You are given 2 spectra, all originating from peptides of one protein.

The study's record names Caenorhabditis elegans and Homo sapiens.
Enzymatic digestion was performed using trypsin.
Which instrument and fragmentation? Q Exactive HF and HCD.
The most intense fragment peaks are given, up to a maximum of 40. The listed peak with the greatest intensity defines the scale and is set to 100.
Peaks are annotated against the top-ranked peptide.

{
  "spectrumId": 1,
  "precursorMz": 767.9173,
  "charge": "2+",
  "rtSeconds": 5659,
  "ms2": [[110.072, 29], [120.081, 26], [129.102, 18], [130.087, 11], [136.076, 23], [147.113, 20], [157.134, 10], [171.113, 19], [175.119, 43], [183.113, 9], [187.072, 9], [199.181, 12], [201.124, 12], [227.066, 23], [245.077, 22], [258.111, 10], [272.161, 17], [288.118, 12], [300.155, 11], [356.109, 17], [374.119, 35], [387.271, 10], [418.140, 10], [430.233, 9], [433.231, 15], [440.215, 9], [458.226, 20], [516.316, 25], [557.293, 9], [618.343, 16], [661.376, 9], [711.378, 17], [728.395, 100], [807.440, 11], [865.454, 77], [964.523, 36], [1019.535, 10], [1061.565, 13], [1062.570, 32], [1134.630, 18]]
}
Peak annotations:
y6: 728.395
y7: 865.454
y1: 175.119
y8: 964.523
immonium H: 110.072
y4: 516.316
DE-18 internal: 227.066
DE internal: 245.077
b5: 458.226
b2: 171.113
y10: 1134.630
y13^2: 711.378
a3: 272.161
y11^2: 618.343
y7^2: 433.231
GET internal: 288.118
b3: 300.155
b8: 807.440
y3: 387.271
b5-18: 440.215
GE internal: 187.072
a5: 430.233
Sequence: IGETGLVHPDELVR, probability 0.99

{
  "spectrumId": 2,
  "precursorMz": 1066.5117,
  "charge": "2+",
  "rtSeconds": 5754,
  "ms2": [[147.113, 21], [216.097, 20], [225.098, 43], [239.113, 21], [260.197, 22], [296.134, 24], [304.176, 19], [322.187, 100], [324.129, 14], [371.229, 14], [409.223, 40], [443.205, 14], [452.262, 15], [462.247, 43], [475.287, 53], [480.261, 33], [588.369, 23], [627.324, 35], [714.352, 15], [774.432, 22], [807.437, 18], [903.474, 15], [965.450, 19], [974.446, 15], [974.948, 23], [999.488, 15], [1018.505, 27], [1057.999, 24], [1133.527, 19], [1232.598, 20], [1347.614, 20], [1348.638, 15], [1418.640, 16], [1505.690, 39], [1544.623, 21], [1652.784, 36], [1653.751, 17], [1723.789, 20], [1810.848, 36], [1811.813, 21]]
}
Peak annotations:
b3: 322.187
y4: 475.287
b5-18: 462.247
HS internal: 225.098
b4: 409.223
y14: 1505.690
y15: 1652.784
y17: 1810.848
b6: 627.324
b5: 480.261
y9: 1018.505
precursor-17^2: 1057.999
AHS internal: 296.134
y5: 588.369
y18^2 M+1: 974.948
y7: 774.432
y2: 260.197
y1: 147.113
b15: 1544.623
SQ internal: 216.097
y11: 1232.598
y12: 1347.614
y16: 1723.789
y18-18^2: 965.450
b3-18: 304.176
y10: 1133.527
y13: 1418.640
y8: 903.474
y18^2: 974.446
a5: 452.262
b7: 714.352
b10: 999.488
HSAF internal: 443.205
y3-17: 371.229
Sequence: LAHSAFSADVDDEGEISQIK, probability 0.99

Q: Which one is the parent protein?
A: Low-density lipoprotein receptor-related protein (lrp-1, Q04833, Caenorhabditis elegans).